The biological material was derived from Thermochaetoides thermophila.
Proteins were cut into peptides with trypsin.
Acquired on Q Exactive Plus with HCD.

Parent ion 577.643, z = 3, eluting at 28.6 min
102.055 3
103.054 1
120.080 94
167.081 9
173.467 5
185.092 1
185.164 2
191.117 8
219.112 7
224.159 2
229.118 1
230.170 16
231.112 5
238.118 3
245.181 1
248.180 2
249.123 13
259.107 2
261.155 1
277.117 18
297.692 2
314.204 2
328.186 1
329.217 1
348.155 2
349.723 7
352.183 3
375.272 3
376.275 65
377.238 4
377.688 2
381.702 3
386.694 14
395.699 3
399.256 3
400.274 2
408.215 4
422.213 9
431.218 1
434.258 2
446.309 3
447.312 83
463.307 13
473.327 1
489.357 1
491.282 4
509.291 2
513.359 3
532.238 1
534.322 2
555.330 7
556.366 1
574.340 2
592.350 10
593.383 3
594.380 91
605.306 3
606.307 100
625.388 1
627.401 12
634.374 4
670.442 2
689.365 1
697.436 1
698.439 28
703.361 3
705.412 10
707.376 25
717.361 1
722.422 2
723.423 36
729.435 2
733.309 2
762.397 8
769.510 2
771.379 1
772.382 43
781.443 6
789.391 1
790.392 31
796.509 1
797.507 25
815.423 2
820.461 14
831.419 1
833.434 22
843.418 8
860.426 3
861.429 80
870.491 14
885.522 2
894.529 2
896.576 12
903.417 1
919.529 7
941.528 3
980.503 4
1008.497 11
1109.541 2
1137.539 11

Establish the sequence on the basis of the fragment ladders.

The uncharged mass of the precursor at m/z 577.643 (3+) is 1729.907 Da.

y series from the C-terminal end, starting value H2O + H+ (19.018):
y1 376.275: +357.257 = K(+229.16)
y2 447.312: +71.037 = A
y3 594.380: +147.068 = F
y4 723.423: +129.043 = E
y5 870.491: +147.068 = F
y6 941.528: +71.037 = A
Whole peptide (MH+) minus the last y ion: 789.39 = an open gap

Reading from the N-terminal end, the b series starts at a proton (1.007):
b1 377.238: +376.231 = F with the terminal +229.16
b2 434.258: +57.020 = G
b3 491.282: +57.024 = G
b4 606.307: +115.025 = D
b5 703.361: +97.054 = P
b6 790.392: +87.031 = S
b7 861.429: +71.037 = A
b8 1008.497: +147.068 = F
b9 1137.539: +129.042 = E
The last b ion falls 575.36 short of MH+ minus water, which corresponds to an open gap

The peptide assignment is (+229.16)-FGGDPSAFEFAK(+229.16), for which the calculated mass is 1729.908 Da.

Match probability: 0.99
Matched peaks:
ion	m/z
y1	376.275
y2	447.312
y2++	224.159
y3	594.380
y3++	297.692
y4	723.423
y5	870.491
y6	941.528
b1	377.238
b2	434.258
b3	491.282
b4	606.307
b5	703.361
b6	790.392
b7	861.429
b8	1008.497
b9	1137.539
y4-H2O	705.412
b6-H2O	772.382
b7-H2O	843.418
a6	762.397
a7	833.434
a8	980.503
a9	1109.541
PS-H2O internal	167.081
PS internal	185.092
AF-CO internal	191.117
AF internal	219.112
FE-CO internal	249.123
FE-H2O internal	259.107
FE internal	277.117
AFE internal	348.155
PSAFE internal	532.238
immonium E	102.055
immonium F	120.080
cleaved tag	230.170